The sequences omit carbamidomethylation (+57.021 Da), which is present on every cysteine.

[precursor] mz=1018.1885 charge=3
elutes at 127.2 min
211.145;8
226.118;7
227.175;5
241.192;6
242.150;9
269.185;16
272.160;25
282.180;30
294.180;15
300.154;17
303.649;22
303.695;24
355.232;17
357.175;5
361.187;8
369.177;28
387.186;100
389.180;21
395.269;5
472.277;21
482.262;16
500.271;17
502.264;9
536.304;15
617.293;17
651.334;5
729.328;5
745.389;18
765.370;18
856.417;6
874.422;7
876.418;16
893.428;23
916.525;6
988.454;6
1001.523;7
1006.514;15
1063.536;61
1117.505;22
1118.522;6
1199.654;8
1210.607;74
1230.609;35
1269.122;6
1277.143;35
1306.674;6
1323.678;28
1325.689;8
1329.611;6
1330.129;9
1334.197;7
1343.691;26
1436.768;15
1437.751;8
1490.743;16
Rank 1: SIADIPAGYIDKENELIFGIQNDELFK (confident, 99%)
Modifications: none
Chemical formula: C139H214N32O45
Precursor mass error: -0.1 ppm
Bond coverage: 14 of 26
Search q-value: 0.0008
From protein: Formate acetyltransferase (pfl, Q59934)
Residues: 81-107
Organism: Streptococcus mutans
Observed mass: 3051.544 Da
Order taken from the database: S1-A3, P6-I10, D11-E15, E24-L25, F26-K27
Ions assigned:
294.180	y2
536.304	y4
651.334	y5
765.370	y6
893.428	y7
1006.514	y8
1063.536	y9
1210.607	y10
1323.678	y11
1436.768	y12
1277.143	y22++
272.160	b3
387.186	b4
500.271	b5
1001.523	b10
876.418	y7-NH3
1306.674	y11-NH3
369.177	b4-H2O
482.262	b5-H2O
856.417	b16-H2O++
472.277	a5
211.145	internal-IP
226.118	internal-PAG
227.175	internal-LI
242.150	internal-IQ
282.180	internal-IPA
300.154	internal-IAD
357.175	internal-NEL
389.180	internal-PAGY
502.264	internal-PAGYI
617.293	internal-PAGYID

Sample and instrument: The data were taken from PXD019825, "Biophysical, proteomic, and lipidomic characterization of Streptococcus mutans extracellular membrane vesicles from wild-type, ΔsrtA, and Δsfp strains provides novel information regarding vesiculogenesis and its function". The biological source of the sample is Streptococcus mutans serotype C. Sample conditions: material: cytoplasmic membrane; medium: Terleckyj defined medium; genotype: wild type. Proteins were subjected to digestion with trypsin. Which instrument? Q Exactive HF.